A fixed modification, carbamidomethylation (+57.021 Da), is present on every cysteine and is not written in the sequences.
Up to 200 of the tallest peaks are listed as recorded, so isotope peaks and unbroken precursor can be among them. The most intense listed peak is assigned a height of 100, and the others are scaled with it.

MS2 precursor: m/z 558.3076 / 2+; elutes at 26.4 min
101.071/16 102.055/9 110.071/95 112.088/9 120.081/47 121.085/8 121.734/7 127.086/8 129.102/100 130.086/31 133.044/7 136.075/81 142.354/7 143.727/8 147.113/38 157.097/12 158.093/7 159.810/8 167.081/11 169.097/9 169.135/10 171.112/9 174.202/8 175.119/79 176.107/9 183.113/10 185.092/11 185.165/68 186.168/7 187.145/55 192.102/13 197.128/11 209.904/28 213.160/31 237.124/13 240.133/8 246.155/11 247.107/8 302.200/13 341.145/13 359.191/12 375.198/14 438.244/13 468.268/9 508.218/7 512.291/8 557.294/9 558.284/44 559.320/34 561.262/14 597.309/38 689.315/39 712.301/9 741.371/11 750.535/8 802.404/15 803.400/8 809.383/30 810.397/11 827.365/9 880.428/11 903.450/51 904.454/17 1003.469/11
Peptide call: LVTLQADEAR
P(correct): 99%
Theoretical neutral mass: 1114.5982 Da
Error: +2.2 ppm
Explained intensity: 29%
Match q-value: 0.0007
Order not fixed by the main ion series: L1-V2, A6-D7
Peak assignments: 101.071 -> imm Q, 102.055 -> imm E, 112.088 -> imm R-NH3, 158.093 -> y1-NH3, 175.119 -> y1, 185.165 -> a2, 186.168 -> a2 M+1, 213.160 -> b2, 246.155 -> y2, 375.198 -> y3, 561.262 -> y5, 689.315 -> y6, 802.404 -> y7, 803.400 -> y7 M+1, 903.450 -> y8, 904.454 -> y8 M+1

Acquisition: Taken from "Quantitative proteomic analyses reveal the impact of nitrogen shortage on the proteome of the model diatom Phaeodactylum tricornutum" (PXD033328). The material is from Phaeodactylum tricornutum. The sample: strain: Pt1 CCMP2561; material: cells; time: 7 days. Peptides were generated by digestion with trypsin. The fragmentation method was HCD, and the measurements were made on Q Exactive HF.